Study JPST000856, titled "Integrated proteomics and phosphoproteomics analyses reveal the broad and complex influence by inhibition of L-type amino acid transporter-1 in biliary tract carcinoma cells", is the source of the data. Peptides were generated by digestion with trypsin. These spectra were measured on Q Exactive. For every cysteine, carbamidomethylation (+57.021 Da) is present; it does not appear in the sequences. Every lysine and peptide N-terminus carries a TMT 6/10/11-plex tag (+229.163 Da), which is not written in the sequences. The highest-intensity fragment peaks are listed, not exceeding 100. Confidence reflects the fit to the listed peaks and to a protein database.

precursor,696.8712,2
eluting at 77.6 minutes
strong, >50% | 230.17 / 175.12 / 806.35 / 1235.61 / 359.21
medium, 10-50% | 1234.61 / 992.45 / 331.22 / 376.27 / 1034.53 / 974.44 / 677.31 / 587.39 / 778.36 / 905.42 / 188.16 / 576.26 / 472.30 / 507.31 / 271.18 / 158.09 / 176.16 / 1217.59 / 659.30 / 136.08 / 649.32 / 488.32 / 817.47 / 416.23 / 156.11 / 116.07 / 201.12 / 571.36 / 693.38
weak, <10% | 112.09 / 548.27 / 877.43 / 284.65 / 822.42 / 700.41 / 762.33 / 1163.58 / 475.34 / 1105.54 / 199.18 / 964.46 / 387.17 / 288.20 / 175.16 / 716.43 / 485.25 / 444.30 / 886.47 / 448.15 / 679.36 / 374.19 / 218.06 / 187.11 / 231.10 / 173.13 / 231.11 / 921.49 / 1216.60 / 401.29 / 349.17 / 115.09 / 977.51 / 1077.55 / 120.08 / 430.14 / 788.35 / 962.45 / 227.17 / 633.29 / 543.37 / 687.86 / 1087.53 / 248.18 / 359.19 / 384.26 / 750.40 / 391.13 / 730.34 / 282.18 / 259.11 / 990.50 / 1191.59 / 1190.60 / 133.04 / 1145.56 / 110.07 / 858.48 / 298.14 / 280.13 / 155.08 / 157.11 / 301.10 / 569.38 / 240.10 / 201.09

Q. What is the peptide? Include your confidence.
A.
- EGCTEVSLLR: 99%

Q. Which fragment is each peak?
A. 112.09 (Imm-R-NH3) | 133.04 (Imm-C(cam)) | 157.11 (y1-H2O+) | 158.09 (y1-NH3+) | 173.13 (int(SL-CO)) | 175.12 (y1+) | 187.11 (int(VS)) | 199.18 (int(LL-CO)) | 201.12 (int(SL)) | 218.06 (int(GC)) | 227.17 (int(LL)) | 230.17 (cleaved tag) | 231.10 (int(TE)) | 271.18 (y2-NH3+) | 288.20 (y2+) | 331.22 (a1+) | 359.21 (b1+) | 384.26 (y3-NH3+) | 391.13 (int(CTE)) | 401.29 (y3+) | 416.23 (b2+) | 448.15 (int(GCTE)) | 488.32 (y4+) | 548.27 (a3+) | 569.38 (y5-H2O+) | 576.26 (b3+) | 587.39 (y5+) | 649.32 (a4+) | 659.30 (b4-H2O+) | 677.31 (b4+) | 687.86 (p-H2O++) | 716.43 (y6+) | 778.36 (a5+) | 788.35 (b5-H2O+) | 806.35 (b5+) | 817.47 (y7+) | 877.43 (a6+) | 905.42 (b6+) | 964.46 (a7+) | 974.44 (b7-H2O+) | 977.51 (y8+) | 992.45 (b7+) | 1034.53 (y9+) | 1077.55 (a8+) | 1087.53 (b8-H2O+) | 1105.54 (b8+)

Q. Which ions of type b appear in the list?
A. b1, b2, b3, b4, b5, b6, b7 and b8.

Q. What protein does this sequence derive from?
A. Heterogeneous nuclear ribonucleoprotein U-like protein 2 (HNRNPUL2, Q1KMD3), residues 306 to 315.